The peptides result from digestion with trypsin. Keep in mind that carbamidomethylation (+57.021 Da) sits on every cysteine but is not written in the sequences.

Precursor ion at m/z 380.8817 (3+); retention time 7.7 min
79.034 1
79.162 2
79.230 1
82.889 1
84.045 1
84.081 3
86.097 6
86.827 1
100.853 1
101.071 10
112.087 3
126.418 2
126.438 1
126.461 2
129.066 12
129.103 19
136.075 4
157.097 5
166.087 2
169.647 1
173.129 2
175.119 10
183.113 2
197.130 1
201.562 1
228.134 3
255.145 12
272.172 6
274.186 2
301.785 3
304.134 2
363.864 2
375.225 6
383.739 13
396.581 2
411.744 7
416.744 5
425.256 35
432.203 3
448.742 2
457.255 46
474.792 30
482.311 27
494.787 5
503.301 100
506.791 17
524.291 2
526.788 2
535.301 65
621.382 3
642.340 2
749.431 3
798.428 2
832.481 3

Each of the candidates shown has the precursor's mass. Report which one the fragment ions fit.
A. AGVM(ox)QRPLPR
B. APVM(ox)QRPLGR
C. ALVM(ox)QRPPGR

Chosen: A (AGVM(ox)QRPLPR).

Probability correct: 99%
Fragment assignments: y1 at 175.119, y2 at 272.172, y4 at 482.311, y6++ at 383.739, y7++ at 457.255, y8++ at 506.791, y9++ at 535.301, b2 at 129.066, b3 at 228.134, y2-NH3 at 255.145, y5-NH3 at 621.382, y6-NH3++ at 375.225, y7-CH4SO++ at 425.256, y7-NH3++ at 448.742, y8-CH4SO++ at 474.792, y9-CH4SO++ at 503.301, y9-NH3++ at 526.788, a2 at 101.071, int GV-CO at 129.103, int GV at 157.097, int GVM(ox) at 304.134, int M(ox)QR at 432.203, imm Q-NH3 at 84.045, imm L/I at 86.097, imm R-NH3 at 112.087